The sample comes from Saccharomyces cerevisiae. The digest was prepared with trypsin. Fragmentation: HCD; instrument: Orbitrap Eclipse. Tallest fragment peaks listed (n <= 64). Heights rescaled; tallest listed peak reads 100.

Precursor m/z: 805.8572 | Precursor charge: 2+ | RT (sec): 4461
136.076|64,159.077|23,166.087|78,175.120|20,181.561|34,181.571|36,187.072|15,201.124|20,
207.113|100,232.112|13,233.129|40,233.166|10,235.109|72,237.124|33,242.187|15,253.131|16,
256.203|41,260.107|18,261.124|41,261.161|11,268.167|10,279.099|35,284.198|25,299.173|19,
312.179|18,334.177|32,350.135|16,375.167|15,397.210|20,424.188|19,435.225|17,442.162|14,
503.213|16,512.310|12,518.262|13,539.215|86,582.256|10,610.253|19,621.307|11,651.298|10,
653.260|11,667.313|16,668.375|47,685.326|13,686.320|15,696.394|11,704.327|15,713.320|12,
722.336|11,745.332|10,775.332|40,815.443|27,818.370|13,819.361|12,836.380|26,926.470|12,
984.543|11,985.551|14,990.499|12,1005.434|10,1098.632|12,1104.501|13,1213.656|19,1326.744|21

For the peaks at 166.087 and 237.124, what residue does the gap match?
They sit 71.037 apart, and that matches alanine (A) (residue mass 71.037).

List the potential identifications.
{"SFVTTDANPYYDAF": "99%"}

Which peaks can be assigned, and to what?
y1: 166.09
y2: 237.12
y6: 775.33
b2: 235.11
b3: 334.18
b4: 435.23
b6: 651.30
b7: 722.34
b8: 836.38
b5-H2O: 518.26
b7-H2O: 704.33
b8-H2O: 818.37
b8-NH3: 819.36
a2: 207.11
int YDA: 350.14
int NPY: 375.17
int PYY: 424.19
int YYD: 442.16
int PYYD: 539.22
int PYYDA: 610.25
imm(Y): 136.08

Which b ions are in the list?
b2, b3, b4, b6, b7 and b8.

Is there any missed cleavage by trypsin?
None present.

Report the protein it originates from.
Leucine--tRNA ligase, cytoplasmic (CDC60, P26637), residues 218 to 231.

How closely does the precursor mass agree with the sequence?
Theoretical m/z = 805.8541, thus error = +3.8 ppm.